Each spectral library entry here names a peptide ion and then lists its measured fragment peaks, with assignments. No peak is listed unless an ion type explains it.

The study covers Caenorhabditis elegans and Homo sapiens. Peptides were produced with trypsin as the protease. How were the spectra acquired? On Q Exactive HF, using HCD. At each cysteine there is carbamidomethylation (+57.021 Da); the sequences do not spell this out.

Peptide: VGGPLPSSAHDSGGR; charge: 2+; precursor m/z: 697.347
110.0718 16 imm H
127.0871 5 internal GP-CO
129.1027 26 a2
155.0818 12 internal GP
157.0965 7 b2
175.1188 10 y1
183.1493 11 internal PL-CO
211.1441 6 internal PL
212.1032 23 internal GGP
214.1189 7 b3
283.1768 6 a4
311.1709 9 b4
325.1881 14 internal GGPL
376.1953 18 y4
485.7212 50 y10++
491.2209 5 y5
619.3003 5 y13++
628.2803 7 y6
647.8090 5 y14++
786.3508 7 y8
873.3805 9 y9
952.4228 6 y10-H2O
970.4351 100 y10
Estimated confidence: high

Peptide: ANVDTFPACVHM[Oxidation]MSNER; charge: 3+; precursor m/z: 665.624
158.0925 10 a2
169.0610 33 b2-NH3
169.0971 13 internal PA
175.1192 21 y1
186.0875 100 b2
217.0818 10 internal DT
285.1559 8 b3
298.1391 8 internal VDT-H2O
316.1492 10 internal VDT
329.1272 27 internal PAC
428.1966 9 internal PACV
505.2370 8 y4
558.2396 10 y9-CH4SO++
590.2385 13 y9++
625.7590 10 y10++
636.2770 14 y5
642.2856 63 y11-CH4SO++
674.2841 69 y11++
715.8198 13 y12-CH4SO++
719.3153 18 y6-CH4SO
747.8195 11 y12++
783.3113 12 y6
856.3729 30 y7-CH4SO
920.3725 19 y7
955.4434 10 y8-CH4SO
1186.5139 8 y10-CH4SO
1283.5629 24 y11-CH4SO
1347.5598 15 y11
Estimated confidence: fairly high